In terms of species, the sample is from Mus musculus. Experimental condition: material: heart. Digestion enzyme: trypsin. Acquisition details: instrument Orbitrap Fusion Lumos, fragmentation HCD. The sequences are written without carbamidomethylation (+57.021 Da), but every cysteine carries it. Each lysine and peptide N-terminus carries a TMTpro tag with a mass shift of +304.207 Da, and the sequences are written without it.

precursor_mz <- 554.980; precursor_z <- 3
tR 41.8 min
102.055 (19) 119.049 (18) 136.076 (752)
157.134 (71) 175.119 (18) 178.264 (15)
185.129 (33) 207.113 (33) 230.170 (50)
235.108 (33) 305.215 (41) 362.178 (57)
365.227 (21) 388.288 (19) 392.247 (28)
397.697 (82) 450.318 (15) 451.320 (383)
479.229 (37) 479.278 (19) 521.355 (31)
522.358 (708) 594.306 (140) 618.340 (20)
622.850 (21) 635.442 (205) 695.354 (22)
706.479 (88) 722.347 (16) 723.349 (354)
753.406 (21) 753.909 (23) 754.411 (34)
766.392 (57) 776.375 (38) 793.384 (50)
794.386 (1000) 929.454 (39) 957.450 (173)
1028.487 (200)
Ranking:
1) SSDEAYAIAK	very strong, 99%
PTMs: only the fixed ones
Formula: C61[13C]14H121N13[15N]4O24
Calculated monoisotopic mass: 1661.9121 Da
Share of listed intensity explained: 89%
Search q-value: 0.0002
Order taken from the database: none
Peak annotations:
102.055 (19) [imm E] 119.049 (18) [unassigned] 136.076 (752) [imm Y]
157.134 (71) [AI-CO internal] 175.119 (18) [unassigned] 178.264 (15) [unassigned]
185.129 (33) [AI internal] 207.113 (33) [AY-CO internal] 230.170 (50) [unassigned]
235.108 (33) [AY internal] 305.215 (41) [cleaved tag] 362.178 (57) [unassigned]
365.227 (21) [unassigned] 388.288 (19) [unassigned] 392.247 (28) [b1]
397.697 (82) [unassigned] 450.318 (15) [unassigned] 451.320 (383) [y1]
479.229 (37) [unassigned] 479.278 (19) [b2] 521.355 (31) [unassigned]
522.358 (708) [y2] 594.306 (140) [b3] 618.340 (20) [unassigned]
622.850 (21) [unassigned] 635.442 (205) [y3] 695.354 (22) [a4]
706.479 (88) [y4] 722.347 (16) [unassigned] 723.349 (354) [b4]
753.406 (21) [unassigned] 753.909 (23) [unassigned] 754.411 (34) [unassigned]
766.392 (57) [a5] 776.375 (38) [b5-H2O] 793.384 (50) [unassigned]
794.386 (1000) [b5] 929.454 (39) [a6] 957.450 (173) [b6]
1028.487 (200) [b7]